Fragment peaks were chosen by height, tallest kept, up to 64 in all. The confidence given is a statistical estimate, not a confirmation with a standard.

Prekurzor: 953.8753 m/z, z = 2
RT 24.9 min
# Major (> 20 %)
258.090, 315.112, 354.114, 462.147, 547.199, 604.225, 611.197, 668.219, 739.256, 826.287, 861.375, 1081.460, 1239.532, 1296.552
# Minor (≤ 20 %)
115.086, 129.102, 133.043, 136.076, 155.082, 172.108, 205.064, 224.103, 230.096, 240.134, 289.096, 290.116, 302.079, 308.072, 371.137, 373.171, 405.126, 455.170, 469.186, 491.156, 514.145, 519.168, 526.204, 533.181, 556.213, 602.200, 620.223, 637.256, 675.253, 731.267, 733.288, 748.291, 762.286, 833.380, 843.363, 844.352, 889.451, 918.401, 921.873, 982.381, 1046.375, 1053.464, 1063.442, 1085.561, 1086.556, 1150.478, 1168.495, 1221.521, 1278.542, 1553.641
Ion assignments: 354.11 y3 +MGM[Oxidation]; 514.15 y4 +C[Carbamidomethyl]; 611.20 y5 +P; 668.22 y6 +G; 739.26 y7 +A; 826.29 y8 +S; 1046.38 y10 +GY; 373.17 b3 +KED; 748.29 b6 +SC[Carbamidomethyl]Q; 861.38 b7 +L; 918.40 b8 +G; 1081.46 b9 +Y; 1168.50 b10 +S; 1239.53 b11 +A; 1296.55 b12 +G; 1553.64 b14 +PC[Carbamidomethyl]; 205.06 y2-H2O; 290.12 y3-CH4SO; 547.20 y5-CH4SO; 604.23 y6-CH4SO; 675.25 y7-CH4SO; 762.29 y8-CH4SO; 982.38 y10-CH4SO; 240.13 b2-H2O; 731.27 b6-NH3; 843.36 b7-H2O; 844.35 b7-NH3; 1063.44 b9-H2O; 1150.48 b10-H2O; 1221.52 b11-H2O; 1278.54 b12-H2O; 833.38 a7; 1053.46 a9; 921.87 prec-CH4SO^2+; 155.08 int. GP; 230.10 int. PC[Carbamidomethyl]-CO; 258.09 int. PC[Carbamidomethyl]; 289.10 int. C[Carbamidomethyl]Q; 315.11 int. GPC[Carbamidomethyl]; 491.16 int. DSC[Carbamidomethyl]Q; 133.04 imm(C(cam)); 136.08 imm(Y)
Putative peptide: KEDSC[Carbamidomethyl]QLGYSAGPC[Carbamidomethyl]MGM[Oxidation]
Posterior probability: 90%
Could also be: KEDSC[Carbamidomethyl]QLGYSAGPC[Carbamidomethyl]M[Oxidation]GM (5%)
These differ only in where the modification sits.
PTMs: carbamidomethylation on C5, carbamidomethylation on C14 and oxidation on M17
Formula: C75H119N21O29S4
Calculated monoisotopic mass: 1905.7365 Da
Intensity explained: 80%
Backbone bonds with an ion: 10 of 16

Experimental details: Sample species: Homo sapiens. Recorded for this sample: material: urine; clinical group: healthy; extract: protein fraction (ultrafiltration retentate, digested); fraction: fraction 3-5; method: LC-MS/MS, Q Exactive. Acquired with HCD fragmentation.